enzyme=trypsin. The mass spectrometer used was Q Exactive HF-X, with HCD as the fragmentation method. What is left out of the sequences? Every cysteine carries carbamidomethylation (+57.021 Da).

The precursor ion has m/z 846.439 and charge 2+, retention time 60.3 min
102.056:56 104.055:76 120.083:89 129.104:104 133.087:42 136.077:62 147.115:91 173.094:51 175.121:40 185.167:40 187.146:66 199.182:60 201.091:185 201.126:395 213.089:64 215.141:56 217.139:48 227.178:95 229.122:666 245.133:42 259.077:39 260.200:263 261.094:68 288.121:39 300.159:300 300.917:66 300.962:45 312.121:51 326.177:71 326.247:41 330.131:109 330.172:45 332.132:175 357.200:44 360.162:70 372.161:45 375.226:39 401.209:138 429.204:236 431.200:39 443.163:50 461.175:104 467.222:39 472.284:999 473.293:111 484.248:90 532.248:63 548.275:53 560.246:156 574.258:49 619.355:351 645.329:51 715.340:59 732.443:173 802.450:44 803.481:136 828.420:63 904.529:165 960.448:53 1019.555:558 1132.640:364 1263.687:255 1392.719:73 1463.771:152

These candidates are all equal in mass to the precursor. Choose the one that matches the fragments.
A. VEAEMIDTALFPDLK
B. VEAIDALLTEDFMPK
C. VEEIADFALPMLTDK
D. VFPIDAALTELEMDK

Option A, VEAEMIDTALFPDLK. The matched b and y ions number 18 for A, 5 for B, 3 for C and 1 for D.

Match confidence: fairly high
Interpreted peaks: 102.06 E immonium; 104.06 M immonium; 120.08 F immonium; 129.10 y1-H2O; 147.12 y1; 173.09 internal TA; 201.09 internal EA; 201.13 a2; 213.09 internal PD; 217.14 internal MI-CO; 229.12 b2; 245.13 internal MI; 260.20 y2; 261.09 internal EM; 288.12 internal DTA; 300.16 b3; 326.18 internal PDL; 330.17 internal IDT; 332.13 internal AEM; 360.16 internal MID; 375.23 y3; 401.21 a4; 429.20 b4; 461.18 internal EAEM; 472.28 y4; 532.25 a5; 560.25 b5; 619.36 y5; 732.44 y6; 803.48 y7; 904.53 y8; 960.45 b9; 1019.56 y9; 1132.64 y10; 1263.69 y11; 1392.72 y12; 1463.77 y13